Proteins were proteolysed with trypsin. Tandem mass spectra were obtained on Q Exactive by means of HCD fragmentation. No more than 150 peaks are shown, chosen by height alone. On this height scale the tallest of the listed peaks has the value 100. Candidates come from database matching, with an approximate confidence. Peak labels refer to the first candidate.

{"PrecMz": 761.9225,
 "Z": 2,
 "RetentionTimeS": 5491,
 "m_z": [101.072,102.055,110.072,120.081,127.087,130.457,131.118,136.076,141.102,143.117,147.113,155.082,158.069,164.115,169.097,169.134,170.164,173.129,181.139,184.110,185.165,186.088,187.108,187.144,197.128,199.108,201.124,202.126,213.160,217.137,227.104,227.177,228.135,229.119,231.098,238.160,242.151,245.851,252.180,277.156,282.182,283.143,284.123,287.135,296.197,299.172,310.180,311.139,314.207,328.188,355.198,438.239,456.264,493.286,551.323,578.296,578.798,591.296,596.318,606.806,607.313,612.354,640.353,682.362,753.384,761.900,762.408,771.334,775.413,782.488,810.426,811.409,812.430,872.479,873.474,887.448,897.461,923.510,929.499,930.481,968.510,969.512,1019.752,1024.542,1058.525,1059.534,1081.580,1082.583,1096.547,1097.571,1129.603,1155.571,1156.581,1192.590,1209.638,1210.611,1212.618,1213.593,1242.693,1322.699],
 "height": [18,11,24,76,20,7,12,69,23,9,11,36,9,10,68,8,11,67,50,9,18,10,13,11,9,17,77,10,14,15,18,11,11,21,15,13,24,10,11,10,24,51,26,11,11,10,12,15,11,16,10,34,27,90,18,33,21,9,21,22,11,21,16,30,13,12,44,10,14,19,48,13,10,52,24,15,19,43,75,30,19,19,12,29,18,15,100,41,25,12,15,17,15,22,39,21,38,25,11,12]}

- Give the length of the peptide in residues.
  Residue count: 13.

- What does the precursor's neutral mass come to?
  First m/z − 1.00728, then × 2: 1521.830 Da.

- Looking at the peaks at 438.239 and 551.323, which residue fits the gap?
  The gap amounts to 113.084; the matching residue is leucine or isoleucine (L/I) at residue mass 113.084.

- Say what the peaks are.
  181.139,y1+
310.180,y2+
438.239,y3+
551.323,y4+
682.362,y5+
810.426,y6+
923.510,y7+
1024.542,y8+
1081.580,y9+
1209.638,y10+
1322.699,y11+
201.124,b2+
314.207,b3+
164.115,y1-NH3+
1192.590,y10-NH3+
596.318,y10-H2O++
296.197,b3-H2O+
173.129,a2+
287.135,int(QGT)
299.172,int(LQG)
101.072,immonium Q
102.055,immonium E
202.126,b2+ M+1
1082.583,y9+ M+1

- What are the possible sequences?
  #1 SLLQGTIQMIQER[+6.0201], probability 99%

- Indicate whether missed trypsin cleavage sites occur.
  Count: 0.